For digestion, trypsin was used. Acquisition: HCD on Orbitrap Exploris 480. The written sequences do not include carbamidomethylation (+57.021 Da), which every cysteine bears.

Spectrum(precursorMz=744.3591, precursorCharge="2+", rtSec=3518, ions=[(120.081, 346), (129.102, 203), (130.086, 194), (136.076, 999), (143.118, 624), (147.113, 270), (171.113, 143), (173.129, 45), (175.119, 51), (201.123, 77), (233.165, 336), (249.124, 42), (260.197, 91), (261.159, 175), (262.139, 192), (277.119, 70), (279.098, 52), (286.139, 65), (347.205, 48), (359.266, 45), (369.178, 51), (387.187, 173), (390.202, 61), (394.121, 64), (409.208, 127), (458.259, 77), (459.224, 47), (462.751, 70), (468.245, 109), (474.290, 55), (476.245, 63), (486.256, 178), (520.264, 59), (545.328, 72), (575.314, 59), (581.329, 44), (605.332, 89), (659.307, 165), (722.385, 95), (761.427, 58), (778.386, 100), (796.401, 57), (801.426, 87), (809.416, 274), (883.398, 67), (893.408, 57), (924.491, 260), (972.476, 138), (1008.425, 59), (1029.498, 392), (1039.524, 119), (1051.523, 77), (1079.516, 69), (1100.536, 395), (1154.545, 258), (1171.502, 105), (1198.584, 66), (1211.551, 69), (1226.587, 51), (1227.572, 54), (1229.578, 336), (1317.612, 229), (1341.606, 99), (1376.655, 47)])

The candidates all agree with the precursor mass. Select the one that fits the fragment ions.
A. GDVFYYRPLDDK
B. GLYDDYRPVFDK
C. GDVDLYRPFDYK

Candidate B. Matched b and y ions: 4 for A, 17 for B and 2 for C.

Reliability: very high, 99%
Peak identities:
ion	m/z
y1+ +K	147.113
y2+ +D	262.139
y3+ +F	409.208
y5+ +PV	605.332
y6+ +R	761.427
y7+ +Y	924.491
y7++	462.751
y8+ +D	1039.524
y8++	520.264
y9+ +D	1154.545
y10+ +Y	1317.612
y10++	659.307
b2+ +GL	171.113
b7+	883.398
b9+ +PV	1079.516
b10+ +F	1226.587
b11+ +D	1341.606
y1-H2O+	129.102
y1-NH3+	130.086
a2+	143.118
a9+	1051.523
a10+	1198.584
YD internal	279.098
PVFD internal	459.224
imm(F)	120.081
imm(Y)	136.076